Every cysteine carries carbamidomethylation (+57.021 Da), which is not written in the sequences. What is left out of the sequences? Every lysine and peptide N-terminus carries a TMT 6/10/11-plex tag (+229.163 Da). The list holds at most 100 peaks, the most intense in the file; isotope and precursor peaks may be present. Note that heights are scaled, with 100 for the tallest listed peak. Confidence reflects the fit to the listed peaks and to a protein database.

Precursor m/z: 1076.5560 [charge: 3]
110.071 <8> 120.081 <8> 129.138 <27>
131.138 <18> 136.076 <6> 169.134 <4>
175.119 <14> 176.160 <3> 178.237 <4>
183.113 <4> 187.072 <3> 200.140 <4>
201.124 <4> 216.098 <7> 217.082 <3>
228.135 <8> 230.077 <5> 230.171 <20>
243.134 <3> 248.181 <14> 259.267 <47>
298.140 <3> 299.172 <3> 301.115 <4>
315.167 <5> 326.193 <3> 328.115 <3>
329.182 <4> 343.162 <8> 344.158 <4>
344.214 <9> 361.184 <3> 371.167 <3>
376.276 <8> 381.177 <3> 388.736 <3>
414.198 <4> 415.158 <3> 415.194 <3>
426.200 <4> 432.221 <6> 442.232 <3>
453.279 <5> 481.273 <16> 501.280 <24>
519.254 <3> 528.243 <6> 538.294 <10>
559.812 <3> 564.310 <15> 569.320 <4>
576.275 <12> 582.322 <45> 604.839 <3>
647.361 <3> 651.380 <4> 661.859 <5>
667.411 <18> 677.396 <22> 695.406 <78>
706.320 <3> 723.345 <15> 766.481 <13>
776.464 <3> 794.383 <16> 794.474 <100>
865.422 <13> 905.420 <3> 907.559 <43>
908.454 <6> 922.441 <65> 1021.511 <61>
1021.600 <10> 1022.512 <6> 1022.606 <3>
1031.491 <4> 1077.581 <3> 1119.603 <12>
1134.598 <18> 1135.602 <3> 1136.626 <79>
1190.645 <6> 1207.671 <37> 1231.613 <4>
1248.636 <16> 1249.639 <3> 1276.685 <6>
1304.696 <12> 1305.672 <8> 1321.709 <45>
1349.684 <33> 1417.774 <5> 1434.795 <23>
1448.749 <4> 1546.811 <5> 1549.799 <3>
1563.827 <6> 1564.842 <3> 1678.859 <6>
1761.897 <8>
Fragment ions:
175.119 y1 +R
361.184 y3 +GE
432.221 y4 +A
519.254 y5 +S
576.275 y6 +G
723.345 y7 +F
794.383 y8 +A
865.422 y9 +A
922.441 y10 +G
1021.511 y11 +V
1134.598 y12 +I
1248.636 y13 +N
1349.684 y14 +T
1448.749 y15 +V
1549.799 y16 +T
344.214 b1 +N
481.273 b2 +H
582.322 b3 +T
695.406 b4 +I
794.474 b5 +V
907.559 b6 +L
1021.600 b7 +N
1136.626 b8 +D
1207.671 b9 +A
1321.709 b10 +N
1434.795 b11 +L
1563.827 b12 +E
1678.859 b13 +D
344.158 y3-NH3
415.194 y4-NH3
706.320 y7-NH3
905.420 y10-NH3
1231.613 y13-NH3
564.310 b3-H2O
677.396 b4-H2O
776.464 b5-H2O
388.736 b5-H2O^2+
1119.603 b8-NH3
559.812 b8-H2O^2+
1190.645 b9-NH3
1417.774 b11-NH3
1546.811 b12-NH3
1761.897 b14-H2O
453.279 a2
667.411 a4
766.481 a5
183.113 int. TV-H2O
187.072 int. DA
200.140 int. LN-CO
201.124 int. TV
216.098 int. TN
217.082 int. DT
228.135 int. LN
230.077 int. ND
243.134 int. LE
299.172 int. ANL
301.115 int. NDA
315.167 int. VTN
329.182 int. TNI
343.162 int. LND
414.198 int. LNDA
415.158 int. NDAN
442.232 int. VLND
110.071 immonium H
120.081 immonium F
230.171 cleaved tag
129.138 tag reporter
131.138 tag reporter
1022.512 y11 isotope
1022.606 b7 isotope
1135.602 y12 isotope
1249.639 y13 isotope
1564.842 b12 isotope
Match: NHTIVLNDANLEDTVTNIVGAAFGSAGER, 99%
Mods: only the fixed ones
Theoretical neutral mass: 3226.6421 Da
Precursor error: +1.3 ppm
Share of listed intensity explained: 84%
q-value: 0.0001
Observed mass: 3226.646 Da

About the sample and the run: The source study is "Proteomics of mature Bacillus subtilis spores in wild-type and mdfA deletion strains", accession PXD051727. The material is from Bacillus subtilis PY79. The sample: strain: PY79; material: mature spores; extract: high pH reversed-phase peptide fraction; fraction: 5. Peptides were generated by digestion with trypsin. The instrument was Orbitrap Fusion.